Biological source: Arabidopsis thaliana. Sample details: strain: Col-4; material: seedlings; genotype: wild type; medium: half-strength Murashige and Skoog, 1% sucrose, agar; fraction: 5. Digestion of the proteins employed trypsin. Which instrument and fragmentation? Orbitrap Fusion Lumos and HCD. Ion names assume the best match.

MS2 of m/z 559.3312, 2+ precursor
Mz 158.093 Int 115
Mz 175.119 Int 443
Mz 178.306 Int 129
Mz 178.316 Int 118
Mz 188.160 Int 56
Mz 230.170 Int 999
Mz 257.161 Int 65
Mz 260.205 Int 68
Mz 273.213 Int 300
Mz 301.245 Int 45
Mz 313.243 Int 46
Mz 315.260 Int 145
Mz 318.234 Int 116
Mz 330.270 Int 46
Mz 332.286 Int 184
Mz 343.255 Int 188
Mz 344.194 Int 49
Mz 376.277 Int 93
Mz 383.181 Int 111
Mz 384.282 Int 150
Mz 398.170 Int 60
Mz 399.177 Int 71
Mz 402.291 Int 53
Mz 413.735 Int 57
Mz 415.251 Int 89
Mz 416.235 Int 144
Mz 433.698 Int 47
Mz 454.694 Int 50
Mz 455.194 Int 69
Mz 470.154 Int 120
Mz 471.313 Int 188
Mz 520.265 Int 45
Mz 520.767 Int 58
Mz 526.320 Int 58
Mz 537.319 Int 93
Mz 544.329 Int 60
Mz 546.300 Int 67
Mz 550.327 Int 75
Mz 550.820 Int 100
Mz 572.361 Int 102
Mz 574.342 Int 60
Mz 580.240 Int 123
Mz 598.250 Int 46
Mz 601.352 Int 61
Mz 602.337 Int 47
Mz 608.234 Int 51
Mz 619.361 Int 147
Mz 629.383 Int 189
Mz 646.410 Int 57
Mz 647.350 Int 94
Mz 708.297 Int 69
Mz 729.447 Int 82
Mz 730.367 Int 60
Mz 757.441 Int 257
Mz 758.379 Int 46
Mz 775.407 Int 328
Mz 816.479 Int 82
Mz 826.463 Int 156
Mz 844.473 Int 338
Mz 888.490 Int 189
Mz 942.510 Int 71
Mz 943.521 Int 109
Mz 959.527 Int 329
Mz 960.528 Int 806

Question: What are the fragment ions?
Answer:
  175.119 y1 +R
  546.300 y5
  647.350 y6 +T
  775.407 y7 +Q
  343.255 b1 +[+229.1629]-L
  471.313 b2 +Q
  572.361 b3 +T
  629.383 b4 +G
  757.441 b5 +Q
  844.473 b6 +S
  158.093 y1-NH3
  257.161 y2-NH3
  344.194 y3-NH3
  758.379 y7-NH3
  826.463 b6-H2O
  315.260 a1
  729.447 a5
  816.479 a6
  550.327 p-H2O++
  550.820 p-NH3++
  230.170 tag ion

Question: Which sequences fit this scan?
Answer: [+229.1629]-LQTGQSVR (confidence 0.99)

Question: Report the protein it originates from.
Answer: 110 kDa U5 small nuclear ribonucleoprotein component CLO (CLO, Q9LNC5), residues 515 to 522; the same sequence is also encoded elsewhere (other genes: 9).

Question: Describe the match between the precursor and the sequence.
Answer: That is an error of +2.2 ppm, since the calculated m/z is 559.3300.

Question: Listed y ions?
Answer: y1, y5, y6 and y7.